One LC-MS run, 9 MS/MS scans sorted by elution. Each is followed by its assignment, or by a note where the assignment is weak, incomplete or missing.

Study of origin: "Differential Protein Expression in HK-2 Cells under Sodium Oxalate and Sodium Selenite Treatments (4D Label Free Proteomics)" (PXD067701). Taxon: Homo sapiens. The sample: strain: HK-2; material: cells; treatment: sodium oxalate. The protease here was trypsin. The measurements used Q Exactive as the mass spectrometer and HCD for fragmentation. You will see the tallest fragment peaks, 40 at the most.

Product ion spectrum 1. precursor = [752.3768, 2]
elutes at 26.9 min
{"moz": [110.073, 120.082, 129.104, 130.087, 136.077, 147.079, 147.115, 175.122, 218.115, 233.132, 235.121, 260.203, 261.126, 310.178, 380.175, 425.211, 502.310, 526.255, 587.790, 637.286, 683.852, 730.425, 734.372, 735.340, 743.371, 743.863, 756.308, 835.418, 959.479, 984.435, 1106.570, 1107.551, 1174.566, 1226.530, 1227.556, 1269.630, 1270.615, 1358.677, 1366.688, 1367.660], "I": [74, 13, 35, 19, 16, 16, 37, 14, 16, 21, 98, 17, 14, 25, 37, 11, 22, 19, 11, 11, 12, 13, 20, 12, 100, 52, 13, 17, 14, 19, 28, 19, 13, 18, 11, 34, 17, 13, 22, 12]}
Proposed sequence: HPYFNDLDNQIK (fairly confident)
Elemental formula: C68H98N18O21; Calculated mass: 1502.7154 Da; Precursor mass error: +15.7 ppm; Bonds covered: 8 of 11; Protein match: Cyclin-dependent kinase 1 (CDK1, P06493); Order taken from the database: N5-D6, L7-D8, N9-Q10
Ions assigned:
immonium H 110.073
immonium F 120.082
y1-H2O 129.104
y1-NH3 130.087
immonium Y 136.077
y1 147.115
PY-CO internal 233.132
b2 235.121
y2 260.203
PY internal 261.126
b3-H2O 380.175
y4 502.310
y11 2+ 683.852
y6 730.425
p-H2O 2+ 743.371
p-NH3 2+ 743.863
b6-H2O 756.308
y8 959.479
b8-H2O 984.435
y9 1106.570
b10-H2O 1226.530
y10 1269.630
y11 1366.688

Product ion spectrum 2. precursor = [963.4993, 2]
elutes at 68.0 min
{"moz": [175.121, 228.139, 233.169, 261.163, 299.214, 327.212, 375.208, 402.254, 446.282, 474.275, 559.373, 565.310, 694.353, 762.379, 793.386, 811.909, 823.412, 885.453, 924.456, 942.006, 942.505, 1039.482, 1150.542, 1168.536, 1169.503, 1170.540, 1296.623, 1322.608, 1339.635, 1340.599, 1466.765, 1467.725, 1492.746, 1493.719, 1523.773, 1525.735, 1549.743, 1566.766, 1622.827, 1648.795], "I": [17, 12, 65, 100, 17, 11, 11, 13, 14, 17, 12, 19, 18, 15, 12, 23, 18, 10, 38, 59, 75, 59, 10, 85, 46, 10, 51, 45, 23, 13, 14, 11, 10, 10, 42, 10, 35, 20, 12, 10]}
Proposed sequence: IFVGGIK[Carbamyl]EDTEEYNLR (leaning); else [Carbamyl]-IFVGGIKEDTEEYNLR (doubtful)
The fragments leave the site open.
Protein match: Heterogeneous nuclear ribonucleoprotein A3 (HNRNPA3, P51991)
Ions assigned (top candidate):
y1 175.121
NL internal 228.139
a2 233.169
b2 261.163
y3 402.254
a5 446.282
b5 474.275
y4 565.310
y5 694.353
y6 823.412
y7 924.456
y8 1039.482
y9 1168.536
y10-NH3 1322.608
y10 1339.635
y13-NH3 1549.743
y13 1566.766
y14-NH3 1648.795

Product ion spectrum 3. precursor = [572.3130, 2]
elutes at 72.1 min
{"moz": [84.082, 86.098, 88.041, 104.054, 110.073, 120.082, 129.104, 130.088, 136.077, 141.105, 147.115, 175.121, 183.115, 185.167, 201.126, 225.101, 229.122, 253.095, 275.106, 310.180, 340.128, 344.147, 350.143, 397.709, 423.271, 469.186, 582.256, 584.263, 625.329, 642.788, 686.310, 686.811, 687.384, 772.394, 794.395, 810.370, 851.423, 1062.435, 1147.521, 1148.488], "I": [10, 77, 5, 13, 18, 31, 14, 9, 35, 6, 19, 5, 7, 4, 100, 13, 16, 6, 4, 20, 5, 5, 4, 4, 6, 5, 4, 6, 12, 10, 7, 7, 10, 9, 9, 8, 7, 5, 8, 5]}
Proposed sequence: DDLIGDLVQR (tentative)
Ions assigned:
immonium L/I 86.098
a1 88.041
y1 175.121
b3 344.147
y6 687.384

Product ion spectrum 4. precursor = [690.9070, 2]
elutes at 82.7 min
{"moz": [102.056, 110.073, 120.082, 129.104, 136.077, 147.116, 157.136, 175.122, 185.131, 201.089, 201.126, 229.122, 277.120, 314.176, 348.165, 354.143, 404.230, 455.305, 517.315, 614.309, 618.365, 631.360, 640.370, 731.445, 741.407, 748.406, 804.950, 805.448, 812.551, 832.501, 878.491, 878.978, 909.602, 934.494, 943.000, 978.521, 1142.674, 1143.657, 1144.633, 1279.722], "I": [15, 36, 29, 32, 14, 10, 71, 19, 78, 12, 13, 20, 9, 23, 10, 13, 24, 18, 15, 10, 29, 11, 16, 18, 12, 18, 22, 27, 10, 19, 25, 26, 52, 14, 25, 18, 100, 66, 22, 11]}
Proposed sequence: IDENPGLQLIIR (leaning)
Ions assigned:
immonium E 102.056
y1 175.122
a2 201.126
b2 229.122
y8 2+ 455.305
y7 812.551
y8 909.602

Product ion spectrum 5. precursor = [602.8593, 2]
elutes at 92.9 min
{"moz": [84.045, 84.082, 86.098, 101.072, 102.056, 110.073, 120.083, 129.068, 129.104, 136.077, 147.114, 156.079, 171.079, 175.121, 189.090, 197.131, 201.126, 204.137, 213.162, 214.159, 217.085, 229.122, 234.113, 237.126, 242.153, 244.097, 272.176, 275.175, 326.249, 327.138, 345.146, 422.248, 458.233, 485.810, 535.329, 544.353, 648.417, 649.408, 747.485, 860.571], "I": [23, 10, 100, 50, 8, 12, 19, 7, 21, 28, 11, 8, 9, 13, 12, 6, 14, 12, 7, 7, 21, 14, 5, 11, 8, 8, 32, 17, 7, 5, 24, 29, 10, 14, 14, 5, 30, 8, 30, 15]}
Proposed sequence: TDQLVLIFAGK (confident)
Elemental formula: C56H93N13O16; Calculated mass: 1203.6863 Da; Precursor mass error: +14.7 ppm; Bonds covered: 9 of 10; Order taken from the database: T1-D2
Ions assigned:
immonium Q-NH3 84.045
immonium K-NH3 84.082
immonium L/I 86.098
immonium Q 101.072
immonium F 120.083
AG internal 129.068
y1-H2O 129.104
y1 147.114
a2 189.090
y2 204.137
LV internal 213.162
QL-CO internal 214.159
b2 217.085
QL internal 242.153
DQ internal 244.097
y3 275.175
LVL internal 326.249
b3-H2O 327.138
b3 345.146
y4 422.248
b4 458.233
y5 535.329
y6 648.417
y7 747.485
y8 860.571

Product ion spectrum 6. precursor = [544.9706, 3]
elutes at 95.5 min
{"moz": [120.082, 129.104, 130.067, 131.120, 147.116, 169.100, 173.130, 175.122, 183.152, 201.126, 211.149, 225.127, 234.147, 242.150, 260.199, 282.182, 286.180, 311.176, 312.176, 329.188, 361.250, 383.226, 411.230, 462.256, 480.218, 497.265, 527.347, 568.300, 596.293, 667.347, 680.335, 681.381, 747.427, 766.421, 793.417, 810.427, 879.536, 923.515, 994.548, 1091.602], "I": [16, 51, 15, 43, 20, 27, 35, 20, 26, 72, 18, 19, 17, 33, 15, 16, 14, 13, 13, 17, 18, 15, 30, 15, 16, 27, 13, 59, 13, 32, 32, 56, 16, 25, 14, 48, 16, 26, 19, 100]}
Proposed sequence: IKPLC[Carbamidomethyl]DLLTVMDSK (fairly confident)
Elemental formula: C71H125N17O22S2; Calculated mass: 1631.8627 Da; Precursor mass error: +16.7 ppm; Bonds covered: 5 of 13; Order taken from the database: I1-L7, T9-V10, M11-D12
Ions assigned:
y1-H2O 129.104
y1 147.116
y2 234.147
y4 480.218
y6 680.335
y7 793.417

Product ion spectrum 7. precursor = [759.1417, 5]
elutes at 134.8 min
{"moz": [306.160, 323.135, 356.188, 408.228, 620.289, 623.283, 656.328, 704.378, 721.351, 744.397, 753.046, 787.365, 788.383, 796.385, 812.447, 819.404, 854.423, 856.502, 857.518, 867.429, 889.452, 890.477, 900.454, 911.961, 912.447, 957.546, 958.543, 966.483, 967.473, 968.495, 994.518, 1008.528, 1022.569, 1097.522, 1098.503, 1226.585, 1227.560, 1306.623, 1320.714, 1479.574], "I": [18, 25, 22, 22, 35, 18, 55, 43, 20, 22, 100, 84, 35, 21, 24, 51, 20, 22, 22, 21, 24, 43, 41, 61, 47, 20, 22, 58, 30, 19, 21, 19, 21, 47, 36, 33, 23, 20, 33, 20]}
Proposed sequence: SVHGFQMLYADC[Carbamidomethyl]YMNREEFWEMFDGSLYHK with an M+1 precursor (tentative)
Ions assigned:
b3-H2O 306.160
b6 656.328
y6 704.378
b7 787.365
y7 819.404
b8 900.454
y8 966.483
y9 1097.522
y10 1226.585

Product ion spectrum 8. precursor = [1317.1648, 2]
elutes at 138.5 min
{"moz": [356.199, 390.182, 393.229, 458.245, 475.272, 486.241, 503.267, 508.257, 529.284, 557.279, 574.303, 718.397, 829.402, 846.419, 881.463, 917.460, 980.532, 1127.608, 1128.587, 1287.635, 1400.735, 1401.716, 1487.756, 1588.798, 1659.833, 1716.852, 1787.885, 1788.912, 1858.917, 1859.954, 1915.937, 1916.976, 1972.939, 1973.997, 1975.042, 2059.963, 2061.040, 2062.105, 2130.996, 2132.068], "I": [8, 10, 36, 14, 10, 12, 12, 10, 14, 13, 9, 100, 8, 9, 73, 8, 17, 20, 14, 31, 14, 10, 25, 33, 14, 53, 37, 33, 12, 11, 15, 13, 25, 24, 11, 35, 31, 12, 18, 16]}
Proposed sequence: FAGNLASGGAAGATSLC[Carbamidomethyl]FVYPLDFAR (confident)
Elemental formula: C119H177N31O35S; Calculated mass: 2632.2744 Da; Precursor mass error: +15.4 ppm; Bonds covered: 17 of 25; Order taken from the database: F1-N4, S7-G9, P21-L22, F24-R26
Ions assigned:
AGNL internal 356.199
b4 390.182
y3 393.229
a5 475.272
b5-NH3 486.241
b5 503.267
y4 508.257
b6-NH3 557.279
b6 574.303
y6 718.397
b10-NH3 829.402
b10 846.419
y7 881.463
b11 917.460
y8 980.532
y9 1127.608
y10 1287.635
y11 1400.735
y12 1487.756
y13 1588.798
y14 1659.833
y15 1716.852
y16 1787.885
y17 1858.917
b20 1915.937

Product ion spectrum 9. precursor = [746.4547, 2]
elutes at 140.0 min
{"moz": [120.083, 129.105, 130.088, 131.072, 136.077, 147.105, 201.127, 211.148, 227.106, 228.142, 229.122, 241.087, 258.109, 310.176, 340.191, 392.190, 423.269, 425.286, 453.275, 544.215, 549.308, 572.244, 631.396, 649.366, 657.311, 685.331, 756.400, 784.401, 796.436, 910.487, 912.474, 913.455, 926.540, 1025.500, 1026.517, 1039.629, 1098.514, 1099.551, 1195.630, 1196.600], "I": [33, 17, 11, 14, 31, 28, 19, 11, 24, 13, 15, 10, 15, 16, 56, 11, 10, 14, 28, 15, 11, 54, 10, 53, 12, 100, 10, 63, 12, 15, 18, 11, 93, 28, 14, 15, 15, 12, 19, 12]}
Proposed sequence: LPEIIPILEEGLR (leaning)
Ions assigned:
b2 211.148
b3 340.191
b4 453.275
y8 926.540
y9 1039.629